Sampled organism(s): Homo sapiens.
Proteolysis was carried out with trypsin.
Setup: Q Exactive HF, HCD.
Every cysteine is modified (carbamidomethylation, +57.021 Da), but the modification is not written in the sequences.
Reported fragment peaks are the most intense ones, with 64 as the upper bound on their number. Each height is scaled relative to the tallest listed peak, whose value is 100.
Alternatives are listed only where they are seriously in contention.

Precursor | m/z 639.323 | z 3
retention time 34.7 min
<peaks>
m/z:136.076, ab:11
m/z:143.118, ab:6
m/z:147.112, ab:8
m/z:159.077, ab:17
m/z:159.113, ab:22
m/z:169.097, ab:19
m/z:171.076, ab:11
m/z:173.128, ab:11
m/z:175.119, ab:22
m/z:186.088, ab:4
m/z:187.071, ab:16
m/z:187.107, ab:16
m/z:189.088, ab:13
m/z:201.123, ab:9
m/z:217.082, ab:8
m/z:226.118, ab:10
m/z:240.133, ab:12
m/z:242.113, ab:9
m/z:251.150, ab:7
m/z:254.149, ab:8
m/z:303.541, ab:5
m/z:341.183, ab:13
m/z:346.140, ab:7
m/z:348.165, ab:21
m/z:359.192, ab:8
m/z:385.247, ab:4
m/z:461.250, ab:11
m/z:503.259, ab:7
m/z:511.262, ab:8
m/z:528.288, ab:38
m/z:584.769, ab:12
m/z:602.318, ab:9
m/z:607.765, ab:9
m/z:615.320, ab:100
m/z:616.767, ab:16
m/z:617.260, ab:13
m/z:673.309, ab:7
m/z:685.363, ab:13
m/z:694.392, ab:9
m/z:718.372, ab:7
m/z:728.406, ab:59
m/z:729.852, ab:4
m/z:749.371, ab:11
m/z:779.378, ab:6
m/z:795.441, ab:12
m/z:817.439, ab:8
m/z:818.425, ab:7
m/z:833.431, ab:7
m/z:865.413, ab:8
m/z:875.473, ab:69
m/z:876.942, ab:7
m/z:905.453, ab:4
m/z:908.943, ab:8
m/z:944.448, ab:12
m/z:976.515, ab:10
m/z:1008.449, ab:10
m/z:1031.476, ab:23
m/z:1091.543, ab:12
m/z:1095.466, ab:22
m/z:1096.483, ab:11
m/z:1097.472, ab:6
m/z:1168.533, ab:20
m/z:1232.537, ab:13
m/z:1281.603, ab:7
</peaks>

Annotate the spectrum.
{"a2": 159.11, "b2-H2O": 169.10, "y1": 175.12, "b2": 187.11, "b3-H2O": 240.13, "b4-H2O": 341.18, "b4": 359.19, "internal ATVI": 385.25, "y4": 503.26, "y11-CH4SO++": 584.77, "y5": 602.32, "y11-H2O++": 607.77, "y11++": 616.77, "y12++": 673.31, "y6-CH4SO": 685.36, "y13++": 729.85, "y6": 749.37, "y14++": 779.38, "y17-CH4SO++": 876.94, "y17++": 908.94, "y9": 1008.45, "y10-CH4SO": 1031.48, "y10": 1095.47, "y11-CH4SO": 1168.53, "y11": 1232.54}

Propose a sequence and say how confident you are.
VSATVILHSGSDM[Oxidation]VQAER
Assignment confidence: 0.99

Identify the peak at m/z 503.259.
The annotation at m/z 503.259 is y4, which stands for the last 4 residues (QAER), charge 1+.

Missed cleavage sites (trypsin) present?
No, none.

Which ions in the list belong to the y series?
y1, y4, y5, y6, y9, y10, y11, y12, y13, y14 and y17.

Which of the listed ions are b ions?
b2 and b4.